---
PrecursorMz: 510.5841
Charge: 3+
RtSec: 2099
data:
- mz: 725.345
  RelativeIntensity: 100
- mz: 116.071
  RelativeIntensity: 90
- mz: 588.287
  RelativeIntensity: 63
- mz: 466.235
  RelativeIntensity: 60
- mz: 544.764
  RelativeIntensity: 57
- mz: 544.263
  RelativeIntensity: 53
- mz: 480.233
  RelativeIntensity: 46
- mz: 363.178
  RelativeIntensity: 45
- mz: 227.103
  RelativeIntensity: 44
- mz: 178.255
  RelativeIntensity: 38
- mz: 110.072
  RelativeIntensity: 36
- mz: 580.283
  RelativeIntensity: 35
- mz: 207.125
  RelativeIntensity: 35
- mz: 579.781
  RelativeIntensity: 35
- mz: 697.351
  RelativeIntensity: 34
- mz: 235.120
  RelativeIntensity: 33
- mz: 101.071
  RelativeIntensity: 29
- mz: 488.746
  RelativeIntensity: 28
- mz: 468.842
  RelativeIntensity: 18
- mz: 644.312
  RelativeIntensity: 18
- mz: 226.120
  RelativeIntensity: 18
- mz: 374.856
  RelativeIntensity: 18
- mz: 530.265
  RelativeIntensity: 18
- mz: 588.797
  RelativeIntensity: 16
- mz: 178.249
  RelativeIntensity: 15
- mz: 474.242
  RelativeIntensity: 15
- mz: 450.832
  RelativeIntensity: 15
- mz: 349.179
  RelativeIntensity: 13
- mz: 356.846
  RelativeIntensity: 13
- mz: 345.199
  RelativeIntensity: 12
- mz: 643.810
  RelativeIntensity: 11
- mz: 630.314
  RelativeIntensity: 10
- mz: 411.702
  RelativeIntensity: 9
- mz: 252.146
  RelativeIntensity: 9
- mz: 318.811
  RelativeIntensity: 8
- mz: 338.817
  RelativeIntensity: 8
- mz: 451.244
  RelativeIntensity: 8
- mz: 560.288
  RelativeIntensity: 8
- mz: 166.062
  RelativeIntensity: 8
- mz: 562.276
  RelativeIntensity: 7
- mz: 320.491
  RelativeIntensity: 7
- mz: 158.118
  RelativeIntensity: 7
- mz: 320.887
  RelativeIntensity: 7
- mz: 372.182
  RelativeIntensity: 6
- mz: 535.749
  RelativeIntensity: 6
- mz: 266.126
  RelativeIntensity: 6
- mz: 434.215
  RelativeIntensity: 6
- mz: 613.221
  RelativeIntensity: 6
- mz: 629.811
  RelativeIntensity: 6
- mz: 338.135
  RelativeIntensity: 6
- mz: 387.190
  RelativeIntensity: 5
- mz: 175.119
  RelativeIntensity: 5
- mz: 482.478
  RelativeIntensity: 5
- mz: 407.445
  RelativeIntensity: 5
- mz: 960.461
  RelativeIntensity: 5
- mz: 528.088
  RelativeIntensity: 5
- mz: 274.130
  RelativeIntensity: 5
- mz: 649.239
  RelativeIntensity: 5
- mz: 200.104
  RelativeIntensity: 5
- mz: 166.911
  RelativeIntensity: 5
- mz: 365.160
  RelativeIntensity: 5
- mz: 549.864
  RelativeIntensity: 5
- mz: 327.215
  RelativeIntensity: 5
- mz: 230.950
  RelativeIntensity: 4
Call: [TMT6plex]-DENHPHQAQQP
Est. probability: 0.99
Could also be: none in contention
Calculated mass: 1528.7222 Da; Error: +5.4 ppm; Explained intensity: 67%; Backbone bonds with an ion: 10 of 10; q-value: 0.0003; Precursor neutral mass: 1528.730 Da; Stretches of unproven order: none
Matched peaks:
ion	m/z
y1+ +P	116.071
b1+ +[TMT6plex]-D	345.199
b2+ +E	474.242
b3+ +N	588.287
b4+ +H	725.345
b4++	363.178
b5++ +P	411.702
b6++ +H	480.233
b7++ +Q	544.263
b8++ +A	579.781
b9++ +Q	643.810
y2-H2O+	226.120
y2-NH3+	227.103
b7-NH3++	535.749
a3+	560.288
a4+	697.351
int(QA)	200.104
int(HP-CO)	207.125
int(HP)	235.120
int(HQ)	266.126
int(HPH)	372.182
int(PHQA)	434.215
int(PHQAQ)	562.276
Q immonium	101.071
H immonium	110.072
b7++ isotope	544.764
b8++ isotope	580.283

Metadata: The sample originates from Desulfitobacterium hafniense DCB-2. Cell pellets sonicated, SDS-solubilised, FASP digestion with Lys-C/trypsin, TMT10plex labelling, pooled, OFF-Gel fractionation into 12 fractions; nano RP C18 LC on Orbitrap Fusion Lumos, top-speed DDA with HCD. Sample details: strain: DCB-2; material: cells; extract: OFF-Gel peptide fraction; fraction: 04. Proteolysis was carried out with trypsin. Which instrument and fragmentation? Orbitrap Fusion Lumos and HCD.